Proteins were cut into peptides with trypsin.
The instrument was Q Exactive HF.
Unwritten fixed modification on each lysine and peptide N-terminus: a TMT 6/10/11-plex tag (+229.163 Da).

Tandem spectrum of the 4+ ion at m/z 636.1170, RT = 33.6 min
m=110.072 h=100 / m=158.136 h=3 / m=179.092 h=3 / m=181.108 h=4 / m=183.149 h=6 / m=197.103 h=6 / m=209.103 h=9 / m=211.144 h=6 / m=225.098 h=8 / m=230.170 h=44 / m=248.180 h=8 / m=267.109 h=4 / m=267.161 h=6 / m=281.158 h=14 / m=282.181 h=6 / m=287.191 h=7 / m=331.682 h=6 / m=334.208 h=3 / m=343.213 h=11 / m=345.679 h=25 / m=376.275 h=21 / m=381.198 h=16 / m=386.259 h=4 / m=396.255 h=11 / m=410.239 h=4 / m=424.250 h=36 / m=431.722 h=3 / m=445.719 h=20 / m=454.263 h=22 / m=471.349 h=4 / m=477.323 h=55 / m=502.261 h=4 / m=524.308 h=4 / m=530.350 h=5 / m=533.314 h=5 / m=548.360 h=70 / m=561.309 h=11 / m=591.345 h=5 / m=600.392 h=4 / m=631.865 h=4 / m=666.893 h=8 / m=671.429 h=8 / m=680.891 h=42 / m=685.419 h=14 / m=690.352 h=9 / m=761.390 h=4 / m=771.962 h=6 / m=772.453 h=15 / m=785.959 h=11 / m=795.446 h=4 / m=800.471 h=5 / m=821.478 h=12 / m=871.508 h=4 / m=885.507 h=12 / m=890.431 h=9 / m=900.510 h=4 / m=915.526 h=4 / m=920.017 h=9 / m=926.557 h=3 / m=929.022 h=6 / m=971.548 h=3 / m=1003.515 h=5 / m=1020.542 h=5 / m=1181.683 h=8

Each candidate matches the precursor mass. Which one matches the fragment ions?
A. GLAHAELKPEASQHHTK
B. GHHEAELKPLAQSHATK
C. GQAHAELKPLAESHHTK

GHHEAELKPLAQSHATK, option B. Matches among the b and y ions: 3 for A, 30 for B and 3 for C.

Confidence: 0.99
Labelled peaks: {"Imm-H": 110.072, "y3": 548.360, "y2": 477.323, "intact tag": 230.170, "b8^2+": 680.891, "b2": 424.250, "b4^2+": 345.679, "b8^3+": 454.263, "y1": 376.275, "b6^2+": 445.719, "b5^2+": 381.198, "y5": 772.453, "b3^2+": 281.158, "y4": 685.419, "b11^2+": 821.478, "b12^2+": 885.507, "b10^2+": 785.959, "a2": 396.255, "y4^2+": 343.213, "b3": 561.309, "b4": 690.352, "b13-18^2+": 920.017, "int(HA)": 209.103, "b6": 890.431, "int(SH)": 225.098, "y9": 1181.683, "int(AELK)": 671.429, "b1": 287.191, "int(SH-28)": 197.103, "int(PL)": 211.144, "int(PL-28)": 183.149, "b13^2+": 929.022, "int(PLA)": 282.181, "b7": 1003.515, "a3": 533.314, "y9^2+": 591.345, "y3-18": 530.350, "int(PLAQ)": 410.239, "precursor-17^4+": 631.865, "b10^3+": 524.308, "b7^2+": 502.261, "b5": 761.390, "y6": 900.510, "int(HA-28)": 181.108, "int(HE)": 267.109, "int(LK)": 471.349, "int(ELK)": 600.392, "y13^2+": 926.557, "y4-18^2+": 334.208, "y7": 971.548}